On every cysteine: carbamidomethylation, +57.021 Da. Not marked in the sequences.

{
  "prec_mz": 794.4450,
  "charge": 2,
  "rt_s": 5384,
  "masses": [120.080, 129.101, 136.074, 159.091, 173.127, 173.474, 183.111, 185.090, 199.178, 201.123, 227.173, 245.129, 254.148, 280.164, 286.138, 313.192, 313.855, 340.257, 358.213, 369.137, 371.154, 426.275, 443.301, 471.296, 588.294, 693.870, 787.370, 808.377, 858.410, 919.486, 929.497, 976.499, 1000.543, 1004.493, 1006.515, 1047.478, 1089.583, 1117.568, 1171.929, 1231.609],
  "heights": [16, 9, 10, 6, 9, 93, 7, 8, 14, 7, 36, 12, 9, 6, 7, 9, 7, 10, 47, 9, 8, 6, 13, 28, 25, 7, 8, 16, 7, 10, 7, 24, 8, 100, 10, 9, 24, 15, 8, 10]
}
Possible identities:
* LLMLLPVGYPASDAK | 90%
Mods: none
Molecular formula: C74H122N16O20S
Precursor mass error: +0.8 ppm
Matched intensity: 50%
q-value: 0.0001
Neutral mass: 1586.875 Da
Residues the ladder does not order: P6-V7, G8-Y9, P10-K15
Fragment annotation: 129.10 [y1-H2O+]; 136.07 [Imm-Y]; 199.18 [a2+]; 201.12 [y2-NH3+]; 227.17 [b2+]; 245.13 [internal LM]; 254.15 [internal PVG]; 358.21 [b3+]; 371.15 [internal PASD]; 443.30 [a4+]; 471.30 [b4+]; 588.29 [y6+]; 808.38 [y8+]; 1004.49 [y10+]

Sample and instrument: The sample under study is from Labeo rohita. Experimental condition: material: intestine tissue; treatment: vehicle (PBS injection); time: 48 hours post infection. Enzymatic digestion was performed using trypsin. Which instrument and fragmentation? Orbitrap Fusion and HCD.